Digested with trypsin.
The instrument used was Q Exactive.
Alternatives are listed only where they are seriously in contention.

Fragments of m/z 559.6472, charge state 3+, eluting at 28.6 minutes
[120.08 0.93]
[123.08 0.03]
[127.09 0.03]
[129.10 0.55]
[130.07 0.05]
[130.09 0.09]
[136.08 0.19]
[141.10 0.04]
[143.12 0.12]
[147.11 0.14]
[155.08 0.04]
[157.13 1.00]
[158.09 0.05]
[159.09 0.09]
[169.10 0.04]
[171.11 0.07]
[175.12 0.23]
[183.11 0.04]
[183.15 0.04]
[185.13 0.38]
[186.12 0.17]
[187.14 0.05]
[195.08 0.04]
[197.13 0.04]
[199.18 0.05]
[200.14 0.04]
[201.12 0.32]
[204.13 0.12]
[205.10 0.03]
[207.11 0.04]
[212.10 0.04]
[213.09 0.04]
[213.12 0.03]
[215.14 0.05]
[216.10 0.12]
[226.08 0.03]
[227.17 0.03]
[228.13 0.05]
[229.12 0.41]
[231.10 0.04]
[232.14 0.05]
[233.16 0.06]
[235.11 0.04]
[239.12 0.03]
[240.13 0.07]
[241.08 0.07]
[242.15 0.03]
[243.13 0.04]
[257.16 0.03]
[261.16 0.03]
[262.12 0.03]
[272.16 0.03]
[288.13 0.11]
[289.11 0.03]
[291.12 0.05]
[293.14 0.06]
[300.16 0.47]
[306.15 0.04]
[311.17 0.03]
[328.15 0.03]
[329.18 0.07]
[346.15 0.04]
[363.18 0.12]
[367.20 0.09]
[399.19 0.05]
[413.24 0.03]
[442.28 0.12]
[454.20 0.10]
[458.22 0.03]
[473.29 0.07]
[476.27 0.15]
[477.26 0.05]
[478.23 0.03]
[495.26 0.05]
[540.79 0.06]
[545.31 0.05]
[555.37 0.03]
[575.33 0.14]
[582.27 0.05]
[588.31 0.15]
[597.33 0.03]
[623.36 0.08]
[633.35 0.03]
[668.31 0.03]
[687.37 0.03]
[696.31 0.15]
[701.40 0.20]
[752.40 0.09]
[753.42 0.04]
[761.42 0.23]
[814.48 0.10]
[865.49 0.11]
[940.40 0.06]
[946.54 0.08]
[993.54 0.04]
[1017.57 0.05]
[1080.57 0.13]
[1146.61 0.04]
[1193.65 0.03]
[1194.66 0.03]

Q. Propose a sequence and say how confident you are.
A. ALDLALSQIEKQYGK
Chance of being right: 0.99

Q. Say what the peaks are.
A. y1-H2O (129.10) | y1-NH3 (130.09) | immonium Y (136.08) | y1 (147.11) | a2 (157.13) | b2 (185.13) | y2-H2O (186.12) | y2 (204.13) | a3 (272.16) | b3 (300.16) | LSQ-H2O internal (311.17) | LSQ internal (329.18) | y3 (367.20) | b4 (413.24) | SQIE internal (458.22) | y4-NH3 (478.23) | y4 (495.26) | y9^2 (540.79) | y10^2 (597.33) | y5 (623.36) | y6 (752.40) | y8 (993.54) | y9 (1080.57) | y10 (1193.65) | y10 M+1 (1194.66)

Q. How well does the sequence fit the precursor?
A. The theoretical m/z is 559.6454, which gives an error of +3.1 ppm.

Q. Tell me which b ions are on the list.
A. b2, b3 and b4.